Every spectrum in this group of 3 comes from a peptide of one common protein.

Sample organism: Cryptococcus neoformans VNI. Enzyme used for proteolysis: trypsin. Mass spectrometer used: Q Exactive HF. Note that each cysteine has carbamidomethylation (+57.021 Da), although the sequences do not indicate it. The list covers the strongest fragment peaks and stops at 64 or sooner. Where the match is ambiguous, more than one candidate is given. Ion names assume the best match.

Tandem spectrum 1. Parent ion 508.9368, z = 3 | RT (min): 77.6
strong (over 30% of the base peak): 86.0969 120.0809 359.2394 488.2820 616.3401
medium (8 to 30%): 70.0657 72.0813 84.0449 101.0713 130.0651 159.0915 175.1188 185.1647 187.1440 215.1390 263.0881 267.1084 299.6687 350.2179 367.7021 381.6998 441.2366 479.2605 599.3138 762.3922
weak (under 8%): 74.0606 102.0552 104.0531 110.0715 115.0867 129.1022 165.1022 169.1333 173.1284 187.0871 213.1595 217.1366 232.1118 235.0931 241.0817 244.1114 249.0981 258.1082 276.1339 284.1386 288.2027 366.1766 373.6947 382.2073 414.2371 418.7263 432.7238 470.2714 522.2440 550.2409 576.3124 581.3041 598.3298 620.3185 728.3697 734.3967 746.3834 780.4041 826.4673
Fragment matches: 175.1188 = y1 +R, 288.2027 = y2 +I, 359.2394 = y3 +A, 488.2820 = y4 +E, 616.3401 = y5 +Q, 382.2073 = y6 2+ +F, 213.1595 = b2 +LV, 350.2179 = b3 +H, 479.2605 = b4 +E, 576.3124 = b5 +P, 762.3922 = b6 +W, 381.6998 = b6 2+, 470.2714 = y4-H2O, 598.3298 = y5-H2O, 599.3138 = y5-NH3, 299.6687 = y5-H2O 2+, 746.3834 = y6-NH3, 373.6947 = y6-NH3 2+, 185.1647 = a2, 734.3967 = a6, 249.0981 = internal-HE-H2O, 258.1082 = internal-QE, 267.1084 = internal-HE, 276.1339 = internal-FQ, 284.1386 = internal-PW, 366.1766 = internal-VHE, 550.2409 = internal-HEPW, 70.0657 = immonium P, 72.0813 = immonium V, 84.0449 = immonium E-H2O, 86.0969 = immonium L/I, 101.0713 = immonium Q, 102.0552 = immonium E, 110.0715 = immonium H, 120.0809 = immonium F, 159.0915 = immonium W
Rank 1: LVHEPWFQEAIR
Confidence: 99%
Also possible: -

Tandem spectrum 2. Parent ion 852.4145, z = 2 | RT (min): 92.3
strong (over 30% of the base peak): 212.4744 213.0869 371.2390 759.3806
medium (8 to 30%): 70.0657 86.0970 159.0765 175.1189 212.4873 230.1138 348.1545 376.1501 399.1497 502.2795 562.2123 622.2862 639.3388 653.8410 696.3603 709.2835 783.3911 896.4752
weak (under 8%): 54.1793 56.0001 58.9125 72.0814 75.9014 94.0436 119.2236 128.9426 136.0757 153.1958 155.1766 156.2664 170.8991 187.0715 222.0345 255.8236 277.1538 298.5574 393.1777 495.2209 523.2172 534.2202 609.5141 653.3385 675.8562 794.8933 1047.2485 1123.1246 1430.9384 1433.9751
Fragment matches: 175.1189 = y1 +R, 371.2390 = y3 +PV, 502.2795 = y4 +M, 639.3388 = y5 +H, 696.3603 = y6 +G, 783.3911 = y7 +S, 896.4752 = y8 +L, 653.3385 = y11 2+ +YFV, 759.3806 = y13 2+ +PD, 794.8933 = y14 2+ +A, 187.0715 = b2 +DA, 399.1497 = b4 +PD, 562.2123 = b5 +Y, 709.2835 = b6 +F, 159.0765 = a2, 534.2202 = a5, 213.0869 = internal-PD, 376.1501 = internal-PDY, 523.2172 = internal-PDYF, 622.2862 = internal-PDYFV, 70.0657 = immonium P, 72.0814 = immonium V, 86.0970 = immonium L/I, 136.0757 = immonium Y, 653.8410 = y11 2+ M+1
Rank 1: DAPDYFVLSGHMPVR
Confidence: 99%
Also possible: -

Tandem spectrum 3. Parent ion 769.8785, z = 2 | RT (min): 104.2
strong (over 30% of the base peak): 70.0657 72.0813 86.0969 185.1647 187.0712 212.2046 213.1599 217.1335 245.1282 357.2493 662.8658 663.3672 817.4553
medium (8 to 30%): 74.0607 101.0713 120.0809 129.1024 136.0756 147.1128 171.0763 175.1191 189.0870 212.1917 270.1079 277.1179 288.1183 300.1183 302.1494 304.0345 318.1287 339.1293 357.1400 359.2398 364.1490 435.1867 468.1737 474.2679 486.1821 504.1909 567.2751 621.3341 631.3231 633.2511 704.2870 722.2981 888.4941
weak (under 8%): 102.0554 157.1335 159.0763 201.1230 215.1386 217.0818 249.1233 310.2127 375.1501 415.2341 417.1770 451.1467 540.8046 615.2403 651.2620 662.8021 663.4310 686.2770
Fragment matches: 175.1191 = y1 +R, 359.2398 = y3 +AI, 474.2679 = y4 +D, 621.3341 = y5 +F, 817.4553 = y7 +PV, 888.4941 = y8 +A, 187.0712 = b2 +GE, 288.1183 = b3 +T, 375.1501 = b4 +S, 504.1909 = b5 +E, 651.2620 = b6 +F, 722.2981 = b7 +A, 270.1079 = b3-H2O, 357.1400 = b4-H2O, 486.1821 = b5-H2O, 633.2511 = b6-H2O, 704.2870 = b7-H2O, 159.0763 = a2, 300.1183 = internal-ETS-H2O, 318.1287 = internal-ETS, 364.1490 = internal-SEF, 415.2341 = internal-FAPV, 435.1867 = internal-SEFA, 70.0657 = immonium P, 72.0813 = immonium V, 74.0607 = immonium T, 86.0969 = immonium L/I, 102.0554 = immonium E, 120.0809 = immonium F
Rank 1: GETSEFAPVFDAIR
Confidence: 99%
Also possible: -

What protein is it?
Vacuolar protein (CNAG_01314, J9VKQ6).

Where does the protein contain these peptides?
LVHEPWFQEAIR (199-210), DAPDYFVLSGHMPVR (211-225), GETSEFAPVFDAIR (226-239).

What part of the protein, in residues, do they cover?
Residue count: 41 covered of 604 total (7%).